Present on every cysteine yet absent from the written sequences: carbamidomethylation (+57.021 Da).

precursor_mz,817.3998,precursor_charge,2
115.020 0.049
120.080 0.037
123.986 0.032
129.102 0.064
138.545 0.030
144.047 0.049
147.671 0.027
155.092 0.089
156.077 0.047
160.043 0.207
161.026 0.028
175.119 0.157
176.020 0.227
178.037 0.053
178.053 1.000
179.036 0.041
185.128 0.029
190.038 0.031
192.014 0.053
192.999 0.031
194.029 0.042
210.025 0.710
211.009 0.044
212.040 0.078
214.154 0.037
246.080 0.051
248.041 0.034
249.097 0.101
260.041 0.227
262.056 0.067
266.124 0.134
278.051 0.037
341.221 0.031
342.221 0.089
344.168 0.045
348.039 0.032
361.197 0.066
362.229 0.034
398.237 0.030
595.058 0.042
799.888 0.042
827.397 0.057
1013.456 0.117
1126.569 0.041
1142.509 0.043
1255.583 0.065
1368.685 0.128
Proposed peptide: HQLLEADISAHEDR
How sure: 90%
Molecular formula: C68H108N22O25; Monoisotopic mass: 1632.7856 Da; Precursor error: -0.3 ppm; Bond coverage: 6 of 13; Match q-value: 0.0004; Source protein: Spectrin alpha chain, non-erythrocytic 1 (Sptan1, P16546); Location: 1700-1713; Taxon: Mus musculus; Observed mass: 1632.785 Da
Fragment matches:
y1 +R 175.119
y7 827.397
y9 +AD 1013.456
y10 +E 1142.509
y11 +L 1255.583
y12 +L 1368.685
b2 +HQ 266.124
b2-NH3 249.097
b3-H2O 361.197

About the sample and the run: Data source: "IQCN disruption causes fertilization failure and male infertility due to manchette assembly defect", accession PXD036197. The sample under study is from Mus musculus. The sample: strain: C57BL/6J; material: testis; time: 8 weeks of age; extract: calmodulin immunoprecipitation eluate. The digesting enzyme was trypsin. Spectrometer: Q Exactive HF. Note that fragments of known charge are reported as if singly charged.